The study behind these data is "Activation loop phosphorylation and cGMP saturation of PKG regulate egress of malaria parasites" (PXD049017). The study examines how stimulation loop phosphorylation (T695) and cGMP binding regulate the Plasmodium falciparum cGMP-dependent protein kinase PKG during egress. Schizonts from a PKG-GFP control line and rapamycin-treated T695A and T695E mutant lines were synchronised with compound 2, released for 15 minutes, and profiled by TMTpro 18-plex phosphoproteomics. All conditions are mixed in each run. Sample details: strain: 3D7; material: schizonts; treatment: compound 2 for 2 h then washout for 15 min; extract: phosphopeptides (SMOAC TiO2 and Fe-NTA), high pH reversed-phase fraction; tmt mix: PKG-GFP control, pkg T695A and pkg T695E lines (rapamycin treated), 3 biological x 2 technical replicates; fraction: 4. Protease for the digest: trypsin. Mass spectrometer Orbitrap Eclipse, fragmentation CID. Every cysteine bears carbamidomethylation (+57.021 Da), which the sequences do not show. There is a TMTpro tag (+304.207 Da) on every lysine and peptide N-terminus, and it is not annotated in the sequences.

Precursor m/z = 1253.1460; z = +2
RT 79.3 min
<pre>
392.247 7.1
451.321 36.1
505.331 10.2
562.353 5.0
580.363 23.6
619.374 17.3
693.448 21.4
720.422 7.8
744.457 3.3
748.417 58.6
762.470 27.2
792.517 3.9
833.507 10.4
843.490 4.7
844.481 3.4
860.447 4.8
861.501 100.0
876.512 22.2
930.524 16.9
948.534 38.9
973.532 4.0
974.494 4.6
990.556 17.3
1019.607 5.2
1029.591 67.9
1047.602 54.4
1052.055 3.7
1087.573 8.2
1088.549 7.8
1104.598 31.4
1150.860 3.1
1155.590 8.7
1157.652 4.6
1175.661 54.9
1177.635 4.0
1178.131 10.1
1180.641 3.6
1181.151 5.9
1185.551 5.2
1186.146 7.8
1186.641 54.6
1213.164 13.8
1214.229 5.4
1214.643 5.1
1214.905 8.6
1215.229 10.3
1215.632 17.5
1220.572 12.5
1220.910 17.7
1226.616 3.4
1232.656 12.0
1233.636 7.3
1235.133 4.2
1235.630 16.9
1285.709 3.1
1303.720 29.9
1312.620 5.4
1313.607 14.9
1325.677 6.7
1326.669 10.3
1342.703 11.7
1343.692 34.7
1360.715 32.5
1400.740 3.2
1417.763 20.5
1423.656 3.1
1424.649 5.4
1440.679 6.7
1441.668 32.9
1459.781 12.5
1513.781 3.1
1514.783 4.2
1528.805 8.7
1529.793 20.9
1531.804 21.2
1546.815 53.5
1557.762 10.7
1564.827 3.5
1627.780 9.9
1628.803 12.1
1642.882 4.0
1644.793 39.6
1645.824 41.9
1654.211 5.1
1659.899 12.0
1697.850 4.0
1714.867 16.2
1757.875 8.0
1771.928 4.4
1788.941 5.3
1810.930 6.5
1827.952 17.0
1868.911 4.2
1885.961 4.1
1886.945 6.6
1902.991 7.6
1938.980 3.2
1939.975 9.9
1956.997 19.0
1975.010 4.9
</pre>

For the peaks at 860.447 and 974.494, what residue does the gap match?
With a residue mass of 114.043, asparagine (N) matches the gap of 114.047.

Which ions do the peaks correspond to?
m/z 451.321: y(1)+
m/z 580.363: y(2)+
m/z 693.448: y(3)+
m/z 860.447: y(4)+
m/z 974.494: y(5)+
m/z 1557.762: y(10)+
m/z 1644.793: y(11)+
m/z 1757.875: y(12)+
m/z 392.247: b(1)+
m/z 505.331: b(2)+
m/z 619.374: b(3)+
m/z 748.417: b(4)+
m/z 861.501: b(5)+
m/z 948.534: b(6)+
m/z 1047.602: b(7)+
m/z 1175.661: b(8)+
m/z 1303.720: b(9)+
m/z 1417.763: b(10)+
m/z 1531.804: b(11)+
m/z 562.353: y(2)-H2O+
m/z 762.470: y(4)-H3PO4+
m/z 876.512: y(5)-H3PO4+
m/z 990.556: y(6)-H3PO4+
m/z 1104.598: y(7)-H3PO4+
m/z 1185.551: y(7)-NH3+
m/z 1232.656: y(8)-H3PO4+
m/z 1312.620: y(8)-H2O+
m/z 1313.607: y(8)-NH3+
m/z 1360.715: y(9)-H3PO4+
m/z 1440.679: y(9)-H2O+
m/z 1441.668: y(9)-NH3+
m/z 1459.781: y(10)-H3PO4+
m/z 1546.815: y(11)-H3PO4+
m/z 1627.780: y(11)-NH3+
m/z 1659.899: y(12)-H3PO4+
m/z 1788.941: y(13)-H3PO4+
m/z 1868.911: y(13)-H2O+
m/z 1902.991: y(14)-H3PO4+
m/z 843.490: b(5)-H2O+
m/z 844.481: b(5)-NH3+
m/z 930.524: b(6)-H2O+
m/z 1029.591: b(7)-H2O+
m/z 1157.652: b(8)-H2O+
m/z 1285.709: b(9)-H2O+
m/z 1400.740: b(10)-NH3+
m/z 1514.783: b(11)-NH3+
m/z 1714.867: b(13)-H3PO4+
m/z 1827.952: b(14)-H3PO4+
m/z 1956.997: b(15)-H3PO4+
m/z 720.422: a(4)+
m/z 833.507: a(5)+
m/z 1019.607: a(7)+

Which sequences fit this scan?
  SINEISVQQNNNS(ph)IEK: 99%

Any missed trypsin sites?
Zero missed sites.